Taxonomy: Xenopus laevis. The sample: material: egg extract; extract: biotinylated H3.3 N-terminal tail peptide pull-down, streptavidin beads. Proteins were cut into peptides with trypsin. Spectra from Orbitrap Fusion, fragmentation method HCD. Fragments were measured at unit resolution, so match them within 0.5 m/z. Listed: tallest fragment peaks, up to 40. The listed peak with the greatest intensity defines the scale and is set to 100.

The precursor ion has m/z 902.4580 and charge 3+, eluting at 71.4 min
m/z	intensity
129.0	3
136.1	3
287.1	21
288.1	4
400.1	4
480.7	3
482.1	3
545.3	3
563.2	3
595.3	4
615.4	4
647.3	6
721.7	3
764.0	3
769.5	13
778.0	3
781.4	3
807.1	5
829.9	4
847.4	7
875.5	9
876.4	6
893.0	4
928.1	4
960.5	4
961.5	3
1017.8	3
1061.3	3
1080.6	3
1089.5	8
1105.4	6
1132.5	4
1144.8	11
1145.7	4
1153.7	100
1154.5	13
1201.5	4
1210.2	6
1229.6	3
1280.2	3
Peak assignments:
647.3: y6
847.4: y8
960.5: y9
480.7: y9++
1153.7: y23++
769.5: y23+++
1210.2: y24++
287.1: b2
400.1: b3
1280.2: b25++
129.0: y1-H2O
1144.8: y23-H2O++
961.5: y9 isotope
Best hit: [Acetyl]-MLLPSSGPHGPNEEGTVLSIGETGRK (confidence 90%)
Modifications: acetylation on the N-terminus | Molecular formula: C115H189N33O40S | Theoretical neutral mass: 2704.3490 Da | Error: +1.2 ppm | Taxon: Xenopus laevis | Measured neutral mass: 2704.352 Da